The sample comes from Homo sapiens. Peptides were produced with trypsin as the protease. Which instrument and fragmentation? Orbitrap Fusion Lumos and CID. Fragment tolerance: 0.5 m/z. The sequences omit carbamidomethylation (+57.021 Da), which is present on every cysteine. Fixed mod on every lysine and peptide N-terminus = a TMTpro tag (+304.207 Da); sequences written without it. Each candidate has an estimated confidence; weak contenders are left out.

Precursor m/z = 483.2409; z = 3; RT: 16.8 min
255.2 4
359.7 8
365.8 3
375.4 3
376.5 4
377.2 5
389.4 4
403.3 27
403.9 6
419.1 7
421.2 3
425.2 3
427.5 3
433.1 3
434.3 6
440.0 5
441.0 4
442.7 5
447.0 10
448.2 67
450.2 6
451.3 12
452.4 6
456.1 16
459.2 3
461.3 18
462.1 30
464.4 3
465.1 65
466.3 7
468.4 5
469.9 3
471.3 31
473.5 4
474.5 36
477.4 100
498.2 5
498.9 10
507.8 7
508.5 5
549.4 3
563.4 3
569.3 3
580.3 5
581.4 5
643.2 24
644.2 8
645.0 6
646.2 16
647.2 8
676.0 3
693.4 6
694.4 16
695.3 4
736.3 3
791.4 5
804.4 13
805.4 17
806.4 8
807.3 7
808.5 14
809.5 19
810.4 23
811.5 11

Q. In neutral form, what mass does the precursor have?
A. M = (m/z − 1.00728) × 3 = 1446.701 Da.

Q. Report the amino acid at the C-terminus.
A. It is arginine (R).

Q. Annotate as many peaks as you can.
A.
359.7,b3^2
365.8,y6^2
403.3,b4^2
471.3,y3-H2O or b6-H2O^2
477.4,p-H2O^3
498.9,y8-H2O^2
507.8,y8^2
581.4,b2
643.2,y5
644.2,y5 13C
805.4,b4
806.4,b4 13C

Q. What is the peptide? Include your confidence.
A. EM(ox)HSPGQWR
Confidence in the match: 0.85
Close rivals: another sequence or form (0.15)